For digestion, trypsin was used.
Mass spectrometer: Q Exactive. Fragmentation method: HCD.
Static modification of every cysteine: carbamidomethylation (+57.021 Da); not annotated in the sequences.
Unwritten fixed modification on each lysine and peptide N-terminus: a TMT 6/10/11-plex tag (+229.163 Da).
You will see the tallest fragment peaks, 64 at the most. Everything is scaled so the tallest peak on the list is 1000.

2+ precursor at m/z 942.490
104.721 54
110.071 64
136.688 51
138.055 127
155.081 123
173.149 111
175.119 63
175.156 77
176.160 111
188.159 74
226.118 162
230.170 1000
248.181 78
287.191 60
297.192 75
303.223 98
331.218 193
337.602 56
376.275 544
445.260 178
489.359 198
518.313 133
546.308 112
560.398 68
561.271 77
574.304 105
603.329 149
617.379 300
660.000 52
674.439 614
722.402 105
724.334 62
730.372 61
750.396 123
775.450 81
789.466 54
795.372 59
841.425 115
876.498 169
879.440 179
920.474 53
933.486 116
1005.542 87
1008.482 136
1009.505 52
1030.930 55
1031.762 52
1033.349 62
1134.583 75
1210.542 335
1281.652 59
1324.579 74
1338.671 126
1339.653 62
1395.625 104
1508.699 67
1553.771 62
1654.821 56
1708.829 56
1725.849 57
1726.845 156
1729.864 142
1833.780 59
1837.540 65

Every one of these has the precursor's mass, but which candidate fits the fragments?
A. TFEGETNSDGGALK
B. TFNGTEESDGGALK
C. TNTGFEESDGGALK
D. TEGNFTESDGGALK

Choice C (TNTGFEESDGGALK). b and y ions matched to peaks: 14 for A, 17 for B, 22 for C and 15 for D.

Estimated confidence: firm, 99%
Annotation: 230.170 (intact tag) | 303.223 (a1) | 331.218 (b1) | 376.275 (y1) | 445.260 (b2) | 489.359 (y2) | 518.313 (a3) | 546.308 (b3) | 560.398 (y3) | 603.329 (b4) | 674.439 (y5) | 722.402 (a5) | 750.396 (b5) | 789.466 (y6) | 876.498 (y7) | 879.440 (b6) | 933.486 (p-H2O(2+)) | 1005.542 (y8) | 1008.482 (b7) | 1134.583 (y9) | 1210.542 (b9) | 1281.652 (y10) | 1324.579 (b11) | 1338.671 (y11) | 1395.625 (b12) | 1508.699 (b13) | 1553.771 (y13)